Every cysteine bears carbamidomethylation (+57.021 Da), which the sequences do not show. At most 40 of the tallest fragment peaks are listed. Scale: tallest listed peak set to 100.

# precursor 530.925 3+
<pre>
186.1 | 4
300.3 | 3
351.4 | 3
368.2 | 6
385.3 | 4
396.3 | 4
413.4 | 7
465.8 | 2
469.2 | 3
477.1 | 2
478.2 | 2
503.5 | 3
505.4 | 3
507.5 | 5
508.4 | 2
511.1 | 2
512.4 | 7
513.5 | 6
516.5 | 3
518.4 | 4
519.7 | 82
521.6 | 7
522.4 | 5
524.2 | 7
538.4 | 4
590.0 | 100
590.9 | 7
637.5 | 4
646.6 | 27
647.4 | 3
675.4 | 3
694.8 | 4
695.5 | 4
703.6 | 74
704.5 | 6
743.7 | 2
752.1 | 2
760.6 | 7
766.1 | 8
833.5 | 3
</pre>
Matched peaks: 186.1 [b2], 413.4 [b4], 590.0 [y10^2+], 646.6 [y11^2+], 703.6 [y12^2+], 760.6 [y13^2+]
Interpretation: ANNLPCMTADDLKK (0.90)
Formula: C65H111N19O23S2 | Monoisotopic mass: 1589.7542 Da | Bonds covered: 4 of 13 | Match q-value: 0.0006 | Observed mass: 1589.753 Da | Order not fixed by the main ion series: P5-K14

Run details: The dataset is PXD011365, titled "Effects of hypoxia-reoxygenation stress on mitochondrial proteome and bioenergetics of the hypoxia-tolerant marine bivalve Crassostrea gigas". Species sampled: Magallana gigas. The study asks how hypoxia-reoxygenation stress changes mitochondrial function and the mitochondrial proteome and phosphoproteome of the hypoxia-tolerant Pacific oyster. Gill mitochondria from oysters exposed to normoxia (control), 24 h hypoxia, or hypoxia followed by 1 h reoxygenation were analysed. Total mitochondrial proteome (n=3 per condition) and phosphoprotein-enriched fractions (n=5 per condition) were measured. Experimental condition: material: gill mitochondria; extract: phosphoprotein-enriched mitochondrial proteins. Proteolysis was carried out with trypsin. Fragment m/z values are accurate only to about 0.5.